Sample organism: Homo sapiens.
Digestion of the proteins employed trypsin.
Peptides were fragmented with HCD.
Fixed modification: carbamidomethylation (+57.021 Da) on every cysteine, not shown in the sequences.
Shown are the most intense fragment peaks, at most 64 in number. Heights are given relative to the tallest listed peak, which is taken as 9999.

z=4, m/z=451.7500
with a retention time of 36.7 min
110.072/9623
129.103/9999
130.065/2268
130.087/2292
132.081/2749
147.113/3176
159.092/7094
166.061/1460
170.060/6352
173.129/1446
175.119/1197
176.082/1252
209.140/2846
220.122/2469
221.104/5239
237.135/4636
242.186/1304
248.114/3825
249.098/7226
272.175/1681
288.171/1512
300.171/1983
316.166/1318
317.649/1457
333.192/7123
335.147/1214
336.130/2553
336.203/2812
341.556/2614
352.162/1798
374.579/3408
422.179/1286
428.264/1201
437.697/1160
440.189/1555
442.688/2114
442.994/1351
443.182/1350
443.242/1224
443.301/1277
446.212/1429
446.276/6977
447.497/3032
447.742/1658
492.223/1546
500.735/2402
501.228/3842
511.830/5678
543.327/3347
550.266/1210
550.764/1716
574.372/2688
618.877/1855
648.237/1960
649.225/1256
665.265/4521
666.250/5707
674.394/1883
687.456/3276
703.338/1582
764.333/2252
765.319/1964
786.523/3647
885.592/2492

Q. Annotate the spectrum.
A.
110.072 → immonium H
129.103 → y1-H2O
130.087 → y1-NH3
147.113 → y1
159.092 → immonium W
209.140 → VH-CO internal
237.135 → VH internal
242.186 → LK internal
248.114 → b2-H2O
249.098 → b2-NH3
272.175 → LW-CO internal
300.171 → LW internal
316.166 → y2-NH3
333.192 → y2
335.147 → b3-H2O
336.130 → b3-NH3
336.203 → VHV internal
341.556 → y8+++
352.162 → DVH internal
374.579 → y9+++
422.179 → b4-H2O
428.264 → y3-H2O
440.189 → b4
443.301 → y7++
446.276 → y3
447.497 → parent-NH3++++
500.735 → b9-H2O++
501.228 → b9-NH3++
511.830 → y8++
550.266 → b10-H2O++
550.764 → b10-NH3++
574.372 → y4
618.877 → y10++
665.265 → b6-H2O
666.250 → b6-NH3
674.394 → y11-NH3++
687.456 → y5
764.333 → b7-H2O
765.319 → b7-NH3
786.523 → y6
885.592 → y7

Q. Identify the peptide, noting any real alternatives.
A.
1. QHSSQDVHVVLKLWK (confidence 90%)

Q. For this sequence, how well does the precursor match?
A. By calculation the m/z is 451.7521, which means an error of -4.6 ppm.

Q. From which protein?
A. NSFL1 cofactor p47 (NSFL1C, Q9UNZ2), residues 174 to 188.